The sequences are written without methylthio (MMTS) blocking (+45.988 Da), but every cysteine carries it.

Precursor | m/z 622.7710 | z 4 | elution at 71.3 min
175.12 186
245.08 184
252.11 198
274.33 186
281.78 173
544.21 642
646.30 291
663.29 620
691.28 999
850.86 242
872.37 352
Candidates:
* HNYEFVDEYDQQEKESNSAR, probability 90%
Formula: C105H150N30O41; Matched intensity: 77%; Bond coverage: 6 of 19; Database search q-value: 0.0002; From protein: U3 small nucleolar RNA-associated protein 12 (DIP2, Q12220); Location: 916-935; Measured neutral mass: 2487.055 Da
Interpreted peaks: 175.12 (y1); 245.08 (DE internal); 252.11 (b2); 544.21 (b4); 646.30 (y11++); 663.29 (y6); 691.28 (b5)

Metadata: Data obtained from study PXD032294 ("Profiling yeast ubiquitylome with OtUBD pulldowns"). Derived from Saccharomyces cerevisiae. Sample details: material: whole cell lysate, affinity pulldown eluate; medium: YPD; time: mid-exponential phase. Proteins were digested with trypsin. Acquisition was done on Q Exactive.